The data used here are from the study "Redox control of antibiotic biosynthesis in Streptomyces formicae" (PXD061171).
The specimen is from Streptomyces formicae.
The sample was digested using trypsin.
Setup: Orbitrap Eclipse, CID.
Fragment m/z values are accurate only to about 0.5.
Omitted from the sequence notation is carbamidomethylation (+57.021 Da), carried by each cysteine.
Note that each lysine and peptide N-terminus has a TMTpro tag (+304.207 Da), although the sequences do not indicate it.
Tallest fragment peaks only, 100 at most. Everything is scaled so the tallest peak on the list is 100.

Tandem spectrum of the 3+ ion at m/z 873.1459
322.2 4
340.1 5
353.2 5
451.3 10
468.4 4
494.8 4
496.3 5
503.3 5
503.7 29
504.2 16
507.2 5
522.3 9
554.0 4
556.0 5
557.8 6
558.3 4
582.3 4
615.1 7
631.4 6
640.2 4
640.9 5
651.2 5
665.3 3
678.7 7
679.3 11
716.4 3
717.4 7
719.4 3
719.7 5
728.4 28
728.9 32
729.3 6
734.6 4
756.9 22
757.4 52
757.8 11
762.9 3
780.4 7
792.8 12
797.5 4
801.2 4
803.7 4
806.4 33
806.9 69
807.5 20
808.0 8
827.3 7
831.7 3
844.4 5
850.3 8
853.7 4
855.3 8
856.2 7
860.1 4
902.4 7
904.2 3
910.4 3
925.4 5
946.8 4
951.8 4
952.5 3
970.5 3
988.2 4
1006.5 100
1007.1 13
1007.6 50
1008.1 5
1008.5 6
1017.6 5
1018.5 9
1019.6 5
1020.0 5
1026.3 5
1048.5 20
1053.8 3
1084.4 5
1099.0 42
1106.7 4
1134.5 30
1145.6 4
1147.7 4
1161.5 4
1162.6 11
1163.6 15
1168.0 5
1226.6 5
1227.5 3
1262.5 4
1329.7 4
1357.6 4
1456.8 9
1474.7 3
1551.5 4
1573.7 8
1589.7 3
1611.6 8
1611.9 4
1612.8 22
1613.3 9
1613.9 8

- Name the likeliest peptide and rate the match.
  IEAVGQDPIEVGVPEEEAK 99%

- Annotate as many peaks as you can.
  y1 = 451.3, y2 = 522.3, y4 = 780.4, y6 = 1006.5, y6 2+ = 503.7, y8 = 1162.6, y9 2+ = 631.4, b4 = 717.4, b6 = 902.4, b7 = 1017.6, b10 2+ = 679.3, b11 2+ = 728.4, b12 2+ = 757.4, b13 = 1611.6, b13 2+ = 806.9, b17 2+ = 1048.5

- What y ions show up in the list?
  y1, y2, y4, y6, y8 and y9.